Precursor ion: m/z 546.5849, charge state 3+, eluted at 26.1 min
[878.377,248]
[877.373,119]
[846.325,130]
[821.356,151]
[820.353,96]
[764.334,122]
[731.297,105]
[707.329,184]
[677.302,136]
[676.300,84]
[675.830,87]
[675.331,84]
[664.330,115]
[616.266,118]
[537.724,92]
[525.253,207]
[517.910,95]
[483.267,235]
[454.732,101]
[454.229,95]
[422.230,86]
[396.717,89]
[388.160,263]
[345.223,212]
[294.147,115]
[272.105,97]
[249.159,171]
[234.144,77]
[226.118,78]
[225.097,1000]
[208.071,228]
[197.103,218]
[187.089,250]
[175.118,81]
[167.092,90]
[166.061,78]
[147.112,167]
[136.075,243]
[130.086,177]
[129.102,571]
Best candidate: SHYLDDDKQELM(ox)K (near certain, 99%)
Chemical formula: C69H108N18O26S
Monoisotopic mass: 1636.7403 Da
Mass error: -4.5 ppm
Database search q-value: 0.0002
From protein: Pyridoxal 5'-phosphate synthase subunit PdxS (pdxS, A0A060HUX4)
Residues: 201-213
Labelled peaks: 225.097 (b2) | 129.102 (y1-18) | 388.160 (b3) | 136.075 (imm(Y)) | 197.103 (a2) | 525.253 (parent-64^3) | 707.329 (y11^2) | 130.086 (y1-17) | 147.112 (y1) | 846.325 (b7) | 616.266 (b5) | 664.330 (y5) | 294.147 (y2) | 731.297 (b6) | 454.732 (y7^2 iso1) | 454.229 (y7^2) | 396.717 (y6^2) | 675.830 (y11-64^2 iso1) | 422.230 (y7-64^2) | 675.331 (y11-64^2)

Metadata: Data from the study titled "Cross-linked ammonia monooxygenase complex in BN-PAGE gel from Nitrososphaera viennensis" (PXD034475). Taxon: Nitrososphaera viennensis EN76. Experimental condition: strain: EN76; material: membrane protein complex (ammonia monooxygenase band); treatment: DSSO cross-linking; medium: freshwater medium with ammonium chloride and pyruvate, continuous culture; extract: DDM membrane extract, BN-PAGE band 7. Digested with trypsin. The spectra come from Q Exactive HF, and fragmentation was by HCD.